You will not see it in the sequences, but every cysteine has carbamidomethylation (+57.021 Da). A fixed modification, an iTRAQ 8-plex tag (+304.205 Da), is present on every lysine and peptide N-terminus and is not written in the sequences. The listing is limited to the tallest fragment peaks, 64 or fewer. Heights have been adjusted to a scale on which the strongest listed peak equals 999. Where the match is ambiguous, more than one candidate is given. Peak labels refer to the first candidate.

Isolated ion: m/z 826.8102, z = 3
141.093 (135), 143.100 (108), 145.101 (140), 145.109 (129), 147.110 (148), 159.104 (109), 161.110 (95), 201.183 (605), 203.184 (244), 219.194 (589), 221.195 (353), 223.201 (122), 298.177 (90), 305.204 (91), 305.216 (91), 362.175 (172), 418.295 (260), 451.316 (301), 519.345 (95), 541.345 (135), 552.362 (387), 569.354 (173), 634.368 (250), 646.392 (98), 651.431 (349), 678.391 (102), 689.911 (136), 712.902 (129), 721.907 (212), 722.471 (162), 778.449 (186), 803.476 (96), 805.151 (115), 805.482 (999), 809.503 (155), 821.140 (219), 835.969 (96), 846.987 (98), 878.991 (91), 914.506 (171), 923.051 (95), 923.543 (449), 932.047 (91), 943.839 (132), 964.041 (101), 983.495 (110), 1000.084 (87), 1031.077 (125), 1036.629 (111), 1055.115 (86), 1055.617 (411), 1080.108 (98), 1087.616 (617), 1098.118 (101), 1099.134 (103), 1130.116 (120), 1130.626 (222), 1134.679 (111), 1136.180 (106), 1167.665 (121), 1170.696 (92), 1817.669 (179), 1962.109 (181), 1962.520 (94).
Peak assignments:
whole tag	305.216
b1	418.295
y1	451.316
b2	519.345
y2	552.362
b5^2	569.354
b3	634.368
y3	651.431
b7^2	678.391
b8-18^2	712.902
b8^2	721.907
y4	722.471
b9^2	778.449
p-64^3	805.482
y5	809.503
p-17^3	821.140
b11^2	878.991
b12^2	914.506
y6	923.543
b13^2	964.041
y14^2	1031.077
y7	1036.629
Match: LTDKAM[Oxidation]ASINSAVTK
How sure: 99%
Modifications: oxidation on M6 | Calculated mass: 2477.4291 Da | Error: -8.2 ppm | Bond coverage: 12 of 14 | Observed mass: 2477.409 Da

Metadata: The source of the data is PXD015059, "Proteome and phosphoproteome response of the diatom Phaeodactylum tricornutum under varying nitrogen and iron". The origin of the sample is Phaeodactylum tricornutum. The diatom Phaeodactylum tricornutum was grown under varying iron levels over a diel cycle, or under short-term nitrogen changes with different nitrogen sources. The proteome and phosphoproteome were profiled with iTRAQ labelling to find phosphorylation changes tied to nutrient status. Experimental condition: material: cells; fraction: fraction 3. Which instrument? LTQ Orbitrap Velos.